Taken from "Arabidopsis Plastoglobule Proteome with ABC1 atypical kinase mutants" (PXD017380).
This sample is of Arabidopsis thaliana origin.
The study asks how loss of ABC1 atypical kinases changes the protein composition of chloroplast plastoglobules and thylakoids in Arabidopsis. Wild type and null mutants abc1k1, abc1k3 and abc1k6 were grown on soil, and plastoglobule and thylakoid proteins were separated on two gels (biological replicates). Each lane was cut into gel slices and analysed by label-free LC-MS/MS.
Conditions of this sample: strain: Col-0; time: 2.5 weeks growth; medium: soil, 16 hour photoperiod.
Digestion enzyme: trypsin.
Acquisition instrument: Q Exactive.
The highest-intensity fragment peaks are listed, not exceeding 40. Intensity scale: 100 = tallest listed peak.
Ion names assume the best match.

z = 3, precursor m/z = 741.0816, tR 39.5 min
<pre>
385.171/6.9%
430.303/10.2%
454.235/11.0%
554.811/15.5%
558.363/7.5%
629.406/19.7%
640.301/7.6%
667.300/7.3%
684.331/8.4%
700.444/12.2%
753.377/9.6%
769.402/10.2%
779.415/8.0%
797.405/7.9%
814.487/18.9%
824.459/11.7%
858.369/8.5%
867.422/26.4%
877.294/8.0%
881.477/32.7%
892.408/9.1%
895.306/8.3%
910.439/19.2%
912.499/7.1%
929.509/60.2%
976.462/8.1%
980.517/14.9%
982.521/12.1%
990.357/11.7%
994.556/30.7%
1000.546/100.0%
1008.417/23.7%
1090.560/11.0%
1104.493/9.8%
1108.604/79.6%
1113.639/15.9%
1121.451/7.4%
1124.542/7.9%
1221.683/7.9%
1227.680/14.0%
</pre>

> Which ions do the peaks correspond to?
430.30 is y4+, 558.36 is y5+, 629.41 is y6+, 700.44 is y7+, 814.49 is y8+, 929.51 is y9+, 1000.55 is y10+, 1113.64 is y11+, 1227.68 is y12+, 824.46 is b8+, 881.48 is b9+, 994.56 is b10+, 1108.60 is b11+, 554.81 is b11++, 1221.68 is b12+, 912.50 is y9-NH3+, 982.52 is y10-H2O+, 454.24 is PEAGV internal

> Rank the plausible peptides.
IKPEAGVEGLNIADNAAQLIGK
Confidence in the match: confident, 99%

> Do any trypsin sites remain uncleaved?
None present.